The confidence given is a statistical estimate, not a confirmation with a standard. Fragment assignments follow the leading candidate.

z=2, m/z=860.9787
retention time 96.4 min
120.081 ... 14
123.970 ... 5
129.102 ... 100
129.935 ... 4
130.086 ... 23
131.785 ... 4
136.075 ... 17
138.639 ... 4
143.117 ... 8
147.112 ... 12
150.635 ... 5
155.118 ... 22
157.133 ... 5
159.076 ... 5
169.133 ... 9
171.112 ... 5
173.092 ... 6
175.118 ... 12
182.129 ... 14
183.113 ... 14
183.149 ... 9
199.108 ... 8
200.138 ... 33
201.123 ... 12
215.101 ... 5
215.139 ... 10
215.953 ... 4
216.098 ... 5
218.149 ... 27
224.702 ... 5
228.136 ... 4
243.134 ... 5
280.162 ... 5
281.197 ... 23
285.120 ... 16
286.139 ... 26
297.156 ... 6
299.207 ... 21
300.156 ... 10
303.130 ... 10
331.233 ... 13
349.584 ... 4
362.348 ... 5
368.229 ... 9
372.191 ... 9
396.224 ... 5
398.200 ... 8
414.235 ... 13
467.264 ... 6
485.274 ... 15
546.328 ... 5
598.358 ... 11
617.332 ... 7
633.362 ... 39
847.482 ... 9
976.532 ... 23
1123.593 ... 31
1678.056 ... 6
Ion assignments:
ion	m/z
imm(F)	120.08
y(1)-H2O	129.10
y(1)-NH3	130.09
int. AV-CO	143.12
y(1)	147.11
int. AV	171.11
b(2)-H2O	182.13
b(2)-NH3	183.11
b(2)	200.14
y(2)-NH3	201.12
int. VD	215.10
int. TI	215.14
int. NT	216.10
y(2)	218.15
b(3)-H2O	281.20
int. SNT-H2O	285.12
int. AVD	286.14
b(3)	299.21
int. DAL	300.16
int. SNT	303.13
y(3)	331.23
b(4)-H2O	396.22
b(4)	414.24
b(5)-H2O	467.26
b(5)	485.27
y(5)	546.33
b(6)	598.36
y(6)	633.36
y(8)	847.48
y(9)	976.53
y(10)	1123.59
Hits:
- KAVDALFETISNTLAK, probability 0.99
Molecular formula: C77H129N19O25
Mass error: +1.2 ppm
Cleavages seen: 12 of 15
From protein: DNA-binding protein HU (hup, A0A0B6AQY1)

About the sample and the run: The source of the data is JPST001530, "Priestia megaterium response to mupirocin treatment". Source species: Priestia megaterium NBRC 15308 = ATCC 14581. Conditions of this sample: strain: NBRC 15308 (ATCC 14581). Proteins were subjected to digestion with trypsin. Tandem mass spectra were obtained on Q Exactive.